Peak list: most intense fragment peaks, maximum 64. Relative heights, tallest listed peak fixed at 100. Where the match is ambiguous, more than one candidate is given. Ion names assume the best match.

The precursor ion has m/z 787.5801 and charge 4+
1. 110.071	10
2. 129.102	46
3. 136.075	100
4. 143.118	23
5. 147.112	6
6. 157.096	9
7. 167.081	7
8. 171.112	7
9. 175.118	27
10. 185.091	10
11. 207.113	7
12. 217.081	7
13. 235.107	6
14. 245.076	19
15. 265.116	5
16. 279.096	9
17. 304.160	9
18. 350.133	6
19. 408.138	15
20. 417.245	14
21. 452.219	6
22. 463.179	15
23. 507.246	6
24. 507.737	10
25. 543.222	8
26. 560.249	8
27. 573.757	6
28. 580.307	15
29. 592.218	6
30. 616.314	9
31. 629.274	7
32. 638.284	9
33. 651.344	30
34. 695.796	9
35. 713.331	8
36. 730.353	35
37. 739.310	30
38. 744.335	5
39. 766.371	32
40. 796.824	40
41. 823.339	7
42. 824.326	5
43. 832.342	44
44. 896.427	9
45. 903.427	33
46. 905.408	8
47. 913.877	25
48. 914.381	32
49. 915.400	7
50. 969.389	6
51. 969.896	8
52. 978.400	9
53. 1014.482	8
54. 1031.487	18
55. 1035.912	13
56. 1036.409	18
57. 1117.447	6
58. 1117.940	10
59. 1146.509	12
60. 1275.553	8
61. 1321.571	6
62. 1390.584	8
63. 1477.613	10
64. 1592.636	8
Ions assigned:
175.118,y1
304.160,y2
417.245,y3
580.307,y4
651.344,y5
766.371,y6
903.427,y7
452.219,y7^2
1031.487,y8
1146.509,y9
573.757,y9^2
1275.553,y10
638.284,y10^2
1390.584,y11
695.796,y11^2
1477.613,y12
739.310,y12^2
1592.636,y13
796.824,y13^2
832.342,y14^2
913.877,y15^2
978.400,y16^2
1035.912,y17^2
1117.447,y18^2
171.112,b2
616.314,b6
730.353,b7
1321.571,b12
507.246,y8-H2O^2
507.737,y8-NH3^2
629.274,y10-H2O^2
823.339,y14-H2O^2
969.389,y16-H2O^2
713.331,b7-NH3
896.427,b9-H2O
143.118,a2
157.096,internal PS-CO
167.081,internal PS-H2O
185.091,internal PS
207.113,internal YA-CO
217.081,internal DE-CO
235.107,internal YA
245.076,internal DE
279.096,internal YD
350.133,internal YAD
408.138,internal YDE
463.179,internal PSYD
110.071,Imm-H
136.075,Imm-Y
914.381,y15^2 13C
969.896,y16-H2O^2 13C
1036.409,y17^2 13C
1117.940,y18^2 13C
Top candidate: GLKEGMNPSYDEYADSDEDQHDAYLER, 99%
Elemental formula: C132H191N35O53S
Monoisotopic mass: 3146.3047 Da
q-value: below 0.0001
Protein: FACT complex subunit SSRP1 (SSRP1, Q08945)
Protein positions: 429-455
Taxon: Homo sapiens
Precursor neutral mass: 3146.291 Da

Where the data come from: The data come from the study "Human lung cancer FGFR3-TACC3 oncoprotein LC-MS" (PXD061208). Sample organism: Homo sapiens. The sample: strain: A549; material: cell lysate immunoprecipitate; genotype: FGFR3 overexpression; extract: anti-FLAG immunoprecipitation. Proteolysis was carried out with trypsin. Note that the data were acquired on Orbitrap Exploris 480 with HCD fragmentation.